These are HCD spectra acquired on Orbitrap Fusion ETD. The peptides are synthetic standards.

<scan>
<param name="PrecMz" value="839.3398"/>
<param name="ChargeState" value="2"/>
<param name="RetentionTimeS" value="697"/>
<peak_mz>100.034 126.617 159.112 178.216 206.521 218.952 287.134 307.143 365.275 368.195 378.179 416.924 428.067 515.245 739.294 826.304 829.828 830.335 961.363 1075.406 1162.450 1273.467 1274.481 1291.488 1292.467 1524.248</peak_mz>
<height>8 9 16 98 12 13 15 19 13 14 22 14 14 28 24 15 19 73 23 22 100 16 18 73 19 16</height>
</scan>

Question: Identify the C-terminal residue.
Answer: That is lysine (K).

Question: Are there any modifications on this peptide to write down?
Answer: Yes, specifically carbamidomethylation on C14.

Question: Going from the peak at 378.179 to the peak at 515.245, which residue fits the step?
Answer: The gap amounts to 137.066; the matching residue is histidine (H) at residue mass 137.059.

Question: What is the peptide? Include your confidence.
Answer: EASVESNEDSDHAC(+57.02)K (99%)

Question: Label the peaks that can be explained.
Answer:
307.143  y2
378.179  y3
515.245  y4
1075.406  y9
1162.450  y10
1291.488  y11
739.294  y13^2
961.363  b9
1273.467  y11-H2O
1274.481  y11-NH3
830.335  parent-H2O^2

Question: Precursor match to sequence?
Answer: The computed m/z is 839.3365; the error is therefore +4.0 ppm.

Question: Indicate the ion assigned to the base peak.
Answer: Ion y10 is the peak at m/z 1162.450: the last 10 residues (SNEDSDHACK), charge 1+.

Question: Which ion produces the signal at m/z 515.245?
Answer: The ion y4 gives the peak at m/z 515.245; it corresponds to the last 4 residues (HACK), charge 1+.